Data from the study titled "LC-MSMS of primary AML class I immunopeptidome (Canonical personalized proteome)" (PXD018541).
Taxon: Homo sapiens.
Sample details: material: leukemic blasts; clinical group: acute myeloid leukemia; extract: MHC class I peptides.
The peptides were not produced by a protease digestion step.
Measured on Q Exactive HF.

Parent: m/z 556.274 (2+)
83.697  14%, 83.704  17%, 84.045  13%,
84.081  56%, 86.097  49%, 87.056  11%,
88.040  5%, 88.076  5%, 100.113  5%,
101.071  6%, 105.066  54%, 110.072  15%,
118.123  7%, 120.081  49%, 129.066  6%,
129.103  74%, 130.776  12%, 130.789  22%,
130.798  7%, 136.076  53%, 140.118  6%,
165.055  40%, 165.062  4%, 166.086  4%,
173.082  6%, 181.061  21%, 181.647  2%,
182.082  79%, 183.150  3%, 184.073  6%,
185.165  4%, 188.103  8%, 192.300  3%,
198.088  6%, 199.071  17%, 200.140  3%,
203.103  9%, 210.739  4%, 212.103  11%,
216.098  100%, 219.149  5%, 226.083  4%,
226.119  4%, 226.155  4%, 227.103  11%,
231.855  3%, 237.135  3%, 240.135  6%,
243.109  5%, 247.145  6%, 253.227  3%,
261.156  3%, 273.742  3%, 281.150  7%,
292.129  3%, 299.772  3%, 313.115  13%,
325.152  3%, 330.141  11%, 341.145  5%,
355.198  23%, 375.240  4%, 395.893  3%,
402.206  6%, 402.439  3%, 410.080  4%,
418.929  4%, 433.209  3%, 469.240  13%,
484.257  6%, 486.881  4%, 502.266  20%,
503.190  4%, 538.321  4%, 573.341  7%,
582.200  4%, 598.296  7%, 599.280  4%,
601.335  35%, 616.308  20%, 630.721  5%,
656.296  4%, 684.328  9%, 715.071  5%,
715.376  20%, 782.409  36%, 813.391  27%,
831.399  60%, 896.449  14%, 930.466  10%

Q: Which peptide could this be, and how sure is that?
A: {"SQNPEKFVY": "99%"}

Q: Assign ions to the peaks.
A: 216.098 is b2; 182.082 is y1; 831.399 is b7; 84.081 is Imm-K-NH3; 136.076 is Imm-Y; 120.081 is Imm-F; 782.409 is y6; 601.335 is PEKFV internal; 813.391 is b7-H2O; 355.198 is PEK internal; 502.266 is PEKF internal; 199.071 is b2-NH3; 896.449 is y7; 313.115 is b3-NH3; 84.045 is Imm-E-H2O; 469.240 is NPEK internal; 330.141 is b3; 87.056 is Imm-N; 930.466 is b8; 684.328 is b6; 188.103 is a2; 281.150 is y2; 101.071 is Imm-Q; 198.088 is b2-H2O; 341.145 is NPE internal; 375.240 is KFV internal